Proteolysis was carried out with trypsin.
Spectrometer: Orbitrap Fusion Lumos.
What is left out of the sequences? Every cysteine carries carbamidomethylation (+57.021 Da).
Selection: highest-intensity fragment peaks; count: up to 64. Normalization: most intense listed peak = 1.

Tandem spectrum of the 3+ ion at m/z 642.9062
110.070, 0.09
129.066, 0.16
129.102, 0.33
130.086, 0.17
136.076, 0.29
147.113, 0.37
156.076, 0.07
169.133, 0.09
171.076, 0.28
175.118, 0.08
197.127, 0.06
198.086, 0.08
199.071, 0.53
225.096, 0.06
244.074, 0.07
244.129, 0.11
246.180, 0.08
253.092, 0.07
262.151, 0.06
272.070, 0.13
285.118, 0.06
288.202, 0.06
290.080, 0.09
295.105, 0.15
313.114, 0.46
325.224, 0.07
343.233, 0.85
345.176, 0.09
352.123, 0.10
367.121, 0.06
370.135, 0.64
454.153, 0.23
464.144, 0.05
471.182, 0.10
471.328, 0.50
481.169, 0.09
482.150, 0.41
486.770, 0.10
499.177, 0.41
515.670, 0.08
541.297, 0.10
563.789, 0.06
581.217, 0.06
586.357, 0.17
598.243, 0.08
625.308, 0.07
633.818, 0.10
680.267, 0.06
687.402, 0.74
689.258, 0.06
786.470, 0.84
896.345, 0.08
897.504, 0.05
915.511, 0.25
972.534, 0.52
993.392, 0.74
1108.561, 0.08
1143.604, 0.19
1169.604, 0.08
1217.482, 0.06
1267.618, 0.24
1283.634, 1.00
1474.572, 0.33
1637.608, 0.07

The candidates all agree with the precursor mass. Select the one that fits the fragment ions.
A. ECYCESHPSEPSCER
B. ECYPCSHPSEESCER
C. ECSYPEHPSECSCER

Option B, ECYPCSHPSEESCER. b and y ions that find a matching peak: 4 for A, 9 for B and 4 for C.

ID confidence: secure, 99%
Peak assignments:
ion	m/z
Imm-H	110.070
Imm-Y	136.076
y1	175.118
b2-18	272.070
b2	290.080
y5	680.267
y11^2	689.258
y7	896.345
y8	993.392
y10	1217.482
y12	1474.572
y13	1637.608